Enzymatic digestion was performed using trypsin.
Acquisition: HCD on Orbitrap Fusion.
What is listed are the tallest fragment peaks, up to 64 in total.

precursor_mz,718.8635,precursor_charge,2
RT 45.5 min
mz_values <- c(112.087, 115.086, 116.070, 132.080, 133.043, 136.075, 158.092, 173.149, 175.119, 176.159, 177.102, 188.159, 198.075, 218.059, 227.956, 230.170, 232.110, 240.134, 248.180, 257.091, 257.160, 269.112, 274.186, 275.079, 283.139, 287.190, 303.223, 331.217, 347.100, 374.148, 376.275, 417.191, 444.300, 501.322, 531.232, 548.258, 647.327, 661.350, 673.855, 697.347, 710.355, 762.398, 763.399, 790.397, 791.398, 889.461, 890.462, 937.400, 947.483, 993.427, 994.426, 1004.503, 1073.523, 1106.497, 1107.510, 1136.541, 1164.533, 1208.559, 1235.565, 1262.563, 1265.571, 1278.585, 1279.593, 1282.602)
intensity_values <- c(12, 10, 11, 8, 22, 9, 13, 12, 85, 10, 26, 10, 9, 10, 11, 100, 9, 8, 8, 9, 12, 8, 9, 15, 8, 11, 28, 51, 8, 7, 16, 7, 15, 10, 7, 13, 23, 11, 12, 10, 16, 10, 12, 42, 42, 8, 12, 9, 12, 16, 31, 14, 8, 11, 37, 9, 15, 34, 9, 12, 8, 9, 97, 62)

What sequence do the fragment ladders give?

The precursor is at m/z 718.8635, its charge is 2+, and its neutral mass is 1435.712 Da.

y series from the C-terminal end, starting value H2O + H+ (19.018):
y1 175.119: +156.101 = R
y2 274.186: +99.067 = V
y? 548.258: +274.072 = maybe C(+57.02) + N; order not shown
y? 647.327: +99.069 = V
y? 993.427: +346.100 = maybe C(+57.02) + W; order not shown
y? 1106.497: +113.070 = L/I
Interval from the last y ion to the full peptide (MH+): 330.22 = T with the terminal +229.16

b ladder from the N-terminus, baseline proton = 1.007:
b1 331.217: +330.210 = T with the terminal +229.16
b2 444.300: +113.083 = L/I
b3 501.322: +57.022 = G
b4 661.350: +160.028 = C(+57.02)
b5 790.397: +129.047 = E
b6 889.461: +99.064 = V

The steps fix (+229.16)-TLGC(+57.02)EV[274.072]VR, where a mass stands for residues that they leave open. L stands for leucine or isoleucine, which have the same mass.

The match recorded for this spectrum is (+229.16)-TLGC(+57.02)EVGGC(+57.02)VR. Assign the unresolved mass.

274.072 Da is GGC(+57.02), whose residues add up to 274.074.
Whole peptide: calculated 1435.711 Da, measured 1435.712.

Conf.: 0.99
Peaks accounted for:
y1: 175.12
y2: 274.19
y5: 548.26
y6: 647.33
y9: 993.43
y10: 1106.50
b1: 331.22
b2: 444.30
b3: 501.32
b4: 661.35
b5: 790.40
b6: 889.46
y1-NH3: 158.09
y2-NH3: 257.16
y3-NH3: 417.19
y5-NH3: 531.23
a1: 303.22
a5: 762.40
precursor-NH3^2: 710.36
internal-GGC(+57.02): 275.08
internal-GC(+57.02)E: 347.10
internal-VGGC(+57.02): 374.15
imm(R-NH3): 112.09
imm(C(cam)): 133.04
intact tag: 230.17
b5 iso1: 791.40